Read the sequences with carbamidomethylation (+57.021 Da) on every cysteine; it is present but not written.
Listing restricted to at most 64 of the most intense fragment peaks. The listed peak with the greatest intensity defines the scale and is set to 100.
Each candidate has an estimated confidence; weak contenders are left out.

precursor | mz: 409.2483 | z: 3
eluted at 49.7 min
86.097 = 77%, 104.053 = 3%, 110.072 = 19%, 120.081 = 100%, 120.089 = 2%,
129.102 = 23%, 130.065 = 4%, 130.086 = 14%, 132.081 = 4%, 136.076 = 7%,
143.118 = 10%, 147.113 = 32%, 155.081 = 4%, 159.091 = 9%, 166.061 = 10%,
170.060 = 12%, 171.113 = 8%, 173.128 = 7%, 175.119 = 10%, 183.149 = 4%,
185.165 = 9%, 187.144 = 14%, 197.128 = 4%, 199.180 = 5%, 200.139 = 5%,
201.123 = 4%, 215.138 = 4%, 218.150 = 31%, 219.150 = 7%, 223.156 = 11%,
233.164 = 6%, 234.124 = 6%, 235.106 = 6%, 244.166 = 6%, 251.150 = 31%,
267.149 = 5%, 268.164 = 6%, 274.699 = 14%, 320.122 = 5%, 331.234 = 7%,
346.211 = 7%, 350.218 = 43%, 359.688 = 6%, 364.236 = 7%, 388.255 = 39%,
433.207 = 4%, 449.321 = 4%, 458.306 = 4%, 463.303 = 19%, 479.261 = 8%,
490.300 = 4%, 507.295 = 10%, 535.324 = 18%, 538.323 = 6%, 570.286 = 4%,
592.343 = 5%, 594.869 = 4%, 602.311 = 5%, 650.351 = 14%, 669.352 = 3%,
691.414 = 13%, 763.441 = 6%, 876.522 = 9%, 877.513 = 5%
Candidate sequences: {"VIHIIDFGLAK": "almost certain"}
PTMs: none | Cleavages seen: 9 of 10 | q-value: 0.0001 | Stretches of unproven order: V1-I2
Identified fragments: 86.097 imm(L/I) | 110.072 imm(H) | 120.081 imm(F) | 129.102 y(1)-H2O | 130.086 y(1)-NH3 | 143.118 internal GL-CO | 147.113 y(1) | 171.113 internal GL | 185.165 a(2) | 200.139 y(2)-H2O | 201.123 y(2)-NH3 | 218.150 y(2) | 223.156 internal IH-CO | 251.150 internal IH | 268.164 y(5)++ | 320.122 internal DFG | 331.234 y(3) | 346.211 b(6)++ | 350.218 b(3) | 364.236 internal IHI | 388.255 y(4) | 433.207 internal IDFG | 463.303 b(4) | 479.261 internal HIID | 507.295 y(9)++ | 535.324 y(5) | 650.351 y(6) | 691.414 b(6) | 763.441 y(7) | 876.522 y(8)

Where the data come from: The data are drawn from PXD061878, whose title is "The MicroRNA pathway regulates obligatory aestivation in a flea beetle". The specimen is from Psylliodes chrysocephalus. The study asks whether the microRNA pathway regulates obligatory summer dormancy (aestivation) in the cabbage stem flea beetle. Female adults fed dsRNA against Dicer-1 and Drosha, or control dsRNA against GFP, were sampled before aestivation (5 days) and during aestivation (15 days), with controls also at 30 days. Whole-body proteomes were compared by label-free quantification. Conditions of this sample: material: whole body, adult females (pool of 4). The digest was prepared with trypsin. The fragmentation method was HCD, and the measurements were made on Q Exactive.